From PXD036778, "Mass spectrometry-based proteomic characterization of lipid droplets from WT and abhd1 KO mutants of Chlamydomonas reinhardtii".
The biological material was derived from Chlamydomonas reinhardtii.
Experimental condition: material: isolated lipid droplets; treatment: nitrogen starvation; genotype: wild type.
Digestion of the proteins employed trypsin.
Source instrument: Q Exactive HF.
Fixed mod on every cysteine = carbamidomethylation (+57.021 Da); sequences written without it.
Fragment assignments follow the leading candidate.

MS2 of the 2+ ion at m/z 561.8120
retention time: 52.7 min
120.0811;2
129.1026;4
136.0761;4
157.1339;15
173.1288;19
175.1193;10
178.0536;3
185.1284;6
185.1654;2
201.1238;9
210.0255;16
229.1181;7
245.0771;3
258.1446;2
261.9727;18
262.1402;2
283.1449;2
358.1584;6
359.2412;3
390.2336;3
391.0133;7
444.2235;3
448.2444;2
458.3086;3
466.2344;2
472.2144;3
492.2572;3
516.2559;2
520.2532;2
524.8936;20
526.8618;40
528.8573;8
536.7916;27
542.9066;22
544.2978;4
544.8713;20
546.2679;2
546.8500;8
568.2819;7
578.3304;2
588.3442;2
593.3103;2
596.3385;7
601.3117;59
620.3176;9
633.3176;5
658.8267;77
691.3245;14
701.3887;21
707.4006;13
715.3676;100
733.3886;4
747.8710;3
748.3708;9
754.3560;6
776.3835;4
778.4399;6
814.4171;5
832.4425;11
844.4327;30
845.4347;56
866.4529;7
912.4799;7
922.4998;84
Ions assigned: {"120.0811": "imm(F)", "129.1026": "y1-H2O", "173.1288": "a2", "201.1238": "b2", "258.1446": "b3", "262.1402": "y2", "390.2336": "y3", "707.4006": "y6", "715.3676": "b8-H2O", "733.3886": "b8", "778.4399": "y7", "922.4998": "y9"}
Top candidate: SIGSAFGLKDK
How sure: 0.98
Error: +1.2 ppm
Intensity explained: 29%
Protein match: Uncharacterized protein (CHLRE_17g722750v5, A8J6H7)
Position in protein: 24-34
Protein's organism: Chlamydomonas reinhardtii
Measured neutral mass: 1121.609 Da
Order taken from the database: S1-I2, F6-L8, D10-K11